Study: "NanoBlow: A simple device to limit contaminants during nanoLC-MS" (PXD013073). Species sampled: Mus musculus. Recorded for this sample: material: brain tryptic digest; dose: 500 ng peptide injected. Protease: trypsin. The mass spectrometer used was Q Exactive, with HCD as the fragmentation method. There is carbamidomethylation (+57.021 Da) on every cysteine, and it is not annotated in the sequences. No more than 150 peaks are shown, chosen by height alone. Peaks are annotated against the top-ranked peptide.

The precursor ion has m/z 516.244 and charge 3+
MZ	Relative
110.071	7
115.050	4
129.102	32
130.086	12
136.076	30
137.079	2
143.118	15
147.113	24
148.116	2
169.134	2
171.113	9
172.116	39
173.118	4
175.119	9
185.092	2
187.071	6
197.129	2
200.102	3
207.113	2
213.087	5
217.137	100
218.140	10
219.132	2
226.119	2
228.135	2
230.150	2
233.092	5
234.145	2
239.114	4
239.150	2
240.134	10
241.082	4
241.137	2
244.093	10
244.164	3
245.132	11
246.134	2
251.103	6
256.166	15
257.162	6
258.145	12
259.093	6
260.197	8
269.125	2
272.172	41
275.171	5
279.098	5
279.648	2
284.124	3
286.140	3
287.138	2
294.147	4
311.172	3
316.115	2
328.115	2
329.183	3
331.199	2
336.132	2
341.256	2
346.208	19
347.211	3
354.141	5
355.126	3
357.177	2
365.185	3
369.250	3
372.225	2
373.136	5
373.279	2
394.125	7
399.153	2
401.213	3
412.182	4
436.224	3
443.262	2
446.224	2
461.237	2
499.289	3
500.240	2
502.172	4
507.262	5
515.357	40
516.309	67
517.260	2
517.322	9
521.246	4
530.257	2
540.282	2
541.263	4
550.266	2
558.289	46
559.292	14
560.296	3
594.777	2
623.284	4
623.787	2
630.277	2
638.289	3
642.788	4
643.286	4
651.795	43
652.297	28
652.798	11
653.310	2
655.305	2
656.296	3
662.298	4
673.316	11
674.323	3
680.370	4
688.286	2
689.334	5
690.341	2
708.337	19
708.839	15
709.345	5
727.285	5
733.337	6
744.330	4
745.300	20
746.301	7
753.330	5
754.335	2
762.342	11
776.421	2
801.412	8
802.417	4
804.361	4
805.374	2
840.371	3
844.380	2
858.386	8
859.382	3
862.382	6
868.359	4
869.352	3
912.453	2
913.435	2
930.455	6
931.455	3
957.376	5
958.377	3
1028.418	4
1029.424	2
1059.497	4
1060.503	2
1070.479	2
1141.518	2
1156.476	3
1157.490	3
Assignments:
147.113: y1 +K
275.171: y2 +Q
346.208: y3 +A
461.237: y4 +D
558.289: y5 +P
279.648: y5++
673.316: y6 +D
801.412: y7 +K
401.213: y7++
930.455: y8 +E
1059.497: y9 +E
530.257: y9++
594.777: y10++ +E
623.284: y11++ +G
651.795: y12++ +G
708.337: y13++ +L
245.132: b2 +ML
129.102: y1-H2O
130.086: y1-NH3
257.162: y2-H2O
258.145: y2-NH3
329.183: y3-NH3
540.282: y5-H2O
541.263: y5-NH3
655.305: y6-H2O
656.296: y6-NH3
913.435: y8-NH3
521.246: y9-H2O++
642.788: y12-H2O++
643.286: y12-NH3++
217.137: a2
115.050: int GG
143.118: int LG-CO
171.113: int LG
185.092: int DP-CO
187.071: int GE
200.102: int AQ
213.087: int DP
228.135: int LGG
241.082: int EE-H2O
244.093: int GGE
259.093: int EE
284.124: int PDA
316.115: int GEE
328.115: int DPD
357.177: int LGGE
373.136: int GGEE
399.153: int DPDA
412.182: int PDAQ
148.116: y1 iso1
218.140: a2 iso1
246.134: b2 iso1
347.211: y3 iso1
559.292: y5 iso1
560.296: y5 iso2
623.787: y11++ iso1
652.297: y12++ iso1
652.798: y12++ iso2
674.323: y6 iso1
708.839: y13++ iso1
709.345: y13++ iso2
802.417: y7 iso1
931.455: y8 iso1
1060.503: y9 iso1
Peptide: MLGGEEEKDPDAQK, 99%
Molecular formula: C63H103N17O26S; Explained intensity: 53%; Cleavages seen: 13 of 13; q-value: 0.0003; From protein: Complexin-2 (Cplx2, P84086); Position in protein: 19-32; Precursor neutral mass: 1545.710 Da; Order taken from the database: none